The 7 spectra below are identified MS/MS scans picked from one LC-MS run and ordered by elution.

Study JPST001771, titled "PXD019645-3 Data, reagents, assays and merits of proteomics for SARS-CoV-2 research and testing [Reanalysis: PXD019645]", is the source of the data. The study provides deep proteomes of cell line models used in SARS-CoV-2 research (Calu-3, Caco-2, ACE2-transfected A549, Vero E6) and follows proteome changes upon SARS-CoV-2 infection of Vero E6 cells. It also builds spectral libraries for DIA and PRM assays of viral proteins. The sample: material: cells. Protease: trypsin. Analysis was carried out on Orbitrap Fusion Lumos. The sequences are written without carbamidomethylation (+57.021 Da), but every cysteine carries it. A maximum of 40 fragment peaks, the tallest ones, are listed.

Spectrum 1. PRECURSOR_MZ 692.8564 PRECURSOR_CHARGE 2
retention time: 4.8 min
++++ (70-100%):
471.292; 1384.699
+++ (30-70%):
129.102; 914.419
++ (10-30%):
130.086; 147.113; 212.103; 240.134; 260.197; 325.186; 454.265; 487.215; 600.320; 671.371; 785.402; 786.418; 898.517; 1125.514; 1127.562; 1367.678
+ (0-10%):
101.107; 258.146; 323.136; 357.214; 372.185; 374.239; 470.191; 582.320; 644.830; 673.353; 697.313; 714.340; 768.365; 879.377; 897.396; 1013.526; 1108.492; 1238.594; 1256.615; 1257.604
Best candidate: KENDLNAEPNLK
Match probability: 99%
Elemental formula: C58H97N17O22
Peak labels: 1384.699 (precursor); 471.292 (y_4); 129.102 (y_1-H2O); 914.419 (b_8); 212.103 (internal-PN); 1127.562 (y_10); 1125.514 (b_10); 147.113 (y_1); 260.197 (y_2); 325.186 (internal-PNL); 671.371 (y_6); 487.215 (b_4); 454.265 (y_4-NH3); 240.134 (b_2-H2O); 130.086 (y_1-NH3); 714.340 (b_6); 1256.615 (y_11); 1013.526 (y_9); 897.396 (b_8-NH3); 1238.594 (b_11); 374.239 (y_3); 258.146 (b_2); 1108.492 (b_10-NH3); 372.185 (b_3); 470.191 (b_4-NH3); 582.320 (y_5-H2O); 697.313 (b_6-NH3); 357.214 (y_3-NH3); 101.107 (a_1)

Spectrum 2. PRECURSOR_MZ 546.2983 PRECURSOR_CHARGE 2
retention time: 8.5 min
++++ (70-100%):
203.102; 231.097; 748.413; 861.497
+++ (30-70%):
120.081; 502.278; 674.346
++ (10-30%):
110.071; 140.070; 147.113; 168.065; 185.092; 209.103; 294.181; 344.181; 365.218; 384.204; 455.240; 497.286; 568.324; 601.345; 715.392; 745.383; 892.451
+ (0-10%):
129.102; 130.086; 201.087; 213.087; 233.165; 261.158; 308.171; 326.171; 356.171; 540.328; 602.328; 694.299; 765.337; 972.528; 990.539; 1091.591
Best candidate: TELFVHAFK
Match probability: 99%
Elemental formula: C53H78N12O13
Peak labels: 231.097 (b_2); 861.497 (y_7); 203.102 (a_2); 748.413 (y_6); 502.278 (y_4); 120.081 (imm F); 601.345 (y_5); 455.240 (internal-FVHA); 344.181 (b_3); 365.218 (y_3); 384.204 (internal-FVH); 209.103 (internal-HA); 147.113 (y_1); 497.286 (internal-LFVH); 294.181 (y_2); 110.071 (imm H); 308.171 (internal-VHA); 990.539 (y_8); 972.528 (y_8-H2O); 1091.591 (precursor); 233.165 (internal-LF-CO); 129.102 (y_1-H2O); 213.087 (b_2-H2O); 356.171 (internal-HAF); 326.171 (b_3-H2O); 130.086 (y_1-NH3); 261.158 (internal-LF)

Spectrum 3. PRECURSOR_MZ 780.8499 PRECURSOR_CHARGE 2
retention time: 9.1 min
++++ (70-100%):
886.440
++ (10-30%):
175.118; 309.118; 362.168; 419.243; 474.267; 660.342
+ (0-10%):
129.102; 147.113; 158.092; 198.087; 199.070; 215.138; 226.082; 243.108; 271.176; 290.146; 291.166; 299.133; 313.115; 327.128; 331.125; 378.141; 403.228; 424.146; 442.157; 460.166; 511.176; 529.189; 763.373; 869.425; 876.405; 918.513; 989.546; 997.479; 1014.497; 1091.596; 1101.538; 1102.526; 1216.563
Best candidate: EGGTDSQPEWALDR
Match probability: 99%
Elemental formula: C65H97N19O26
Peak labels: 886.440 (y_7); 175.118 (y_1); 660.342 (y_5); 474.267 (y_4); 1014.497 (y_8); 1216.563 (y_10); 1101.538 (y_9); 327.128 (b_4-H2O); 529.189 (b_6-H2O); 403.228 (y_3); 997.479 (y_8-NH3); 442.157 (b_5-H2O); 290.146 (y_2); 158.092 (y_1-NH3); 313.115 (internal-DSQ-H2O); 226.082 (b_3-H2O); 331.125 (internal-DSQ); 869.425 (y_7-NH3); 460.166 (b_5)

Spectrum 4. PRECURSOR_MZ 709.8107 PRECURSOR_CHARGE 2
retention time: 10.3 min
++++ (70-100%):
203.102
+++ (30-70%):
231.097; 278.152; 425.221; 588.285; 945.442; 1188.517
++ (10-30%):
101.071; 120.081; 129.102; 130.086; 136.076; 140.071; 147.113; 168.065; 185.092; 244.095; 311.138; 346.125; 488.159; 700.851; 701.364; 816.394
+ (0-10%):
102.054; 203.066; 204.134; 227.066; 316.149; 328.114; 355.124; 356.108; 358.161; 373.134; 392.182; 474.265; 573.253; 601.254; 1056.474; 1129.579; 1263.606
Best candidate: TEDQEDIYFMK
Match probability: 99%
Elemental formula: C62H91N13O23S
Peak labels: 203.102 (a_2); 588.285 (y_4); 425.221 (y_3); 231.097 (b_2); 1188.517 (y_9); 278.152 (y_2); 945.442 (y_7); 816.394 (y_6); 147.113 (y_1); 701.364 (y_5); 136.076 (imm Y); 488.159 (internal-DQED); 129.102 (y_1-H2O); 346.125 (b_3); 120.081 (imm F); 244.095 (internal-DQ); 130.086 (y_1-NH3); 311.138 (internal-YF); 101.071 (imm Q); 1056.474 (y_8-NH3); 355.124 (internal-EDQ-H2O); 102.054 (imm E); 358.161 (internal-EDI); 328.114 (b_3-H2O); 373.134 (internal-EDQ); 392.182 (internal-DIY)

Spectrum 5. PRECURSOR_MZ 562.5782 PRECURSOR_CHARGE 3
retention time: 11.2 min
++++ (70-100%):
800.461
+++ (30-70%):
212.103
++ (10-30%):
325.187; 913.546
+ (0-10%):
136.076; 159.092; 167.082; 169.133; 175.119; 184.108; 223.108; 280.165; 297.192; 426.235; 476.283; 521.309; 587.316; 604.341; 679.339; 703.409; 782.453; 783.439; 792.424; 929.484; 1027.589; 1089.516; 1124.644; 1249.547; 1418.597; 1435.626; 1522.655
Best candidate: YSWCCHLEEVFR
Match probability: 90%
Elemental formula: C75H104N20O21S2
Peak labels: 136.076 (imm Y); 1249.547 (y_9); 929.484 (y_7); 1522.655 (y_11); 792.424 (y_6); 175.119 (y_1); 1418.597 (y_10-NH3); 1435.626 (y_10); 679.339 (y_5); 223.108 (a_2); 159.092 (imm W); 1089.516 (y_8)

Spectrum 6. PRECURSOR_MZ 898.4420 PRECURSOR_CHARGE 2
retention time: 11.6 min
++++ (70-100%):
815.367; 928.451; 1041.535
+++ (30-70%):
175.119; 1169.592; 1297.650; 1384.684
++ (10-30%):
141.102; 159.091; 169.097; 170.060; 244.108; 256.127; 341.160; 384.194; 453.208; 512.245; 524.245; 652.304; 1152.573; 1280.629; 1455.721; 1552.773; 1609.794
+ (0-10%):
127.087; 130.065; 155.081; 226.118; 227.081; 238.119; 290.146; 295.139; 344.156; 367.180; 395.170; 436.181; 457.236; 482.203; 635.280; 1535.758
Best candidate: WGPASQQILYQAYDR
Match probability: 99%
Elemental formula: C82H118N22O24
Peak labels: 928.451 (y_7); 1041.535 (y_8); 815.367 (y_6); 1169.592 (y_9); 1384.684 (y_11); 1297.650 (y_10); 175.119 (y_1); 652.304 (y_5); 524.245 (y_4); 1455.721 (y_12); 1552.773 (y_13); 1152.573 (y_9-NH3); 453.208 (y_3); 159.091 (imm W); 341.160 (b_3); 1280.629 (y_10-NH3); 141.102 (internal-PA-CO); 256.127 (internal-PAS); 512.245 (internal-PASQQ); 169.097 (internal-PA); 244.108 (b_2); 1609.794 (y_14); 635.280 (y_5-NH3); 344.156 (internal-SQQ); 238.119 (internal-PAS-H2O); 155.081 (internal-GP); 226.118 (internal-GPA); 436.181 (y_3-NH3); 290.146 (y_2); 1535.758 (y_13-NH3); 127.087 (internal-GP-CO); 457.236 (internal-SQQI)

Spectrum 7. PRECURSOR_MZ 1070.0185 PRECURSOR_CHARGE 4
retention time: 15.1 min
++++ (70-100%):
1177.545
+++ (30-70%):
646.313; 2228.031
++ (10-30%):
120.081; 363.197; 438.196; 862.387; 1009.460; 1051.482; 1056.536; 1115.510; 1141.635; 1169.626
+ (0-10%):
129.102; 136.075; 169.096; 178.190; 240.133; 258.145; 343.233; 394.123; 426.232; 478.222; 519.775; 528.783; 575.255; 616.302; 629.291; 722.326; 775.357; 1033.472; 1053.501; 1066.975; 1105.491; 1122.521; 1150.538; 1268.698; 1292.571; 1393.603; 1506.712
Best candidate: ISGLGGMKPNTLVLGFYDDAPPQDHFLTDPAFSEPADSTR
Match probability: 90%
Elemental formula: C191H286N48O62S
Peak labels: 1177.545 (y_11); 2228.031 (y_20); 646.313 (y_6); 862.387 (y_8); 363.197 (y_3); 1141.635 (a_12); 438.196 (internal-PPQD); 1169.626 (b_12); 1056.536 (b_11); 1009.460 (y_9); 120.081 (imm F); 1268.698 (b_13); 1292.571 (y_12); 629.291 (y_6-NH3); 240.133 (b_3-H2O); 136.075 (imm Y); 426.232 (internal-PNTL); 1105.491 (y_20-H2O++); 575.255 (internal-PPQDH); 394.123 (internal-YDD); 775.357 (y_7); 478.222 (y_4); 722.326 (internal-PPQDHF); 258.145 (b_3); 616.302 (b_7); 1393.603 (y_13); 528.783 (b_11++); 519.775 (b_11-H2O++); 169.096 (internal-AP); 1506.712 (y_14)